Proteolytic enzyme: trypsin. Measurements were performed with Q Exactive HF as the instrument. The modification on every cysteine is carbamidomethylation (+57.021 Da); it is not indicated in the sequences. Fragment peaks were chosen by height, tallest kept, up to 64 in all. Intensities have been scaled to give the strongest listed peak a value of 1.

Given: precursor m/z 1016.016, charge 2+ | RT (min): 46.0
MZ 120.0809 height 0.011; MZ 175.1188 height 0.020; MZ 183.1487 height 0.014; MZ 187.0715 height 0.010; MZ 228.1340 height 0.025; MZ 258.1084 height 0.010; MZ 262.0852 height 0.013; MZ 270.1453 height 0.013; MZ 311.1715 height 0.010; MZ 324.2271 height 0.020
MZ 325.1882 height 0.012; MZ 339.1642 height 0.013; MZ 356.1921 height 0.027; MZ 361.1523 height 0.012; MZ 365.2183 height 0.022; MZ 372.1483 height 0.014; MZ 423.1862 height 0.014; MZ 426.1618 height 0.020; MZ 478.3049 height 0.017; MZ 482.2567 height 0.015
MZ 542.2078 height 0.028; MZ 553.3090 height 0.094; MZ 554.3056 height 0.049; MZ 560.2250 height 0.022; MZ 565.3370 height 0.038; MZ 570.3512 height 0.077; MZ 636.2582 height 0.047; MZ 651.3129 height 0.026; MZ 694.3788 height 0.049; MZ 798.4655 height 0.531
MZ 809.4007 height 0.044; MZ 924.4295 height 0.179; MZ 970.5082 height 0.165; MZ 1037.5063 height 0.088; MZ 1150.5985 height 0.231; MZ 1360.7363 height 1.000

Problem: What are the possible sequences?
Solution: LNQEGEPILIDDESLFAK [0.99]

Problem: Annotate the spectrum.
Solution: imm. F = 120.0809, EG internal = 187.0715, b2 = 228.1340, QE internal = 258.1084, PIL internal = 324.2271, b3-NH3 = 339.1642, b3 = 356.1921, y3 = 365.2183, NQE internal = 372.1483, y4 = 478.3049, y5 = 565.3370, y6 = 694.3788, y7 = 809.4007, y8 = 924.4295, y9 = 1037.5063, y10 = 1150.5985, y12 = 1360.7363

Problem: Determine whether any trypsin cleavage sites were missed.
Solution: No, none.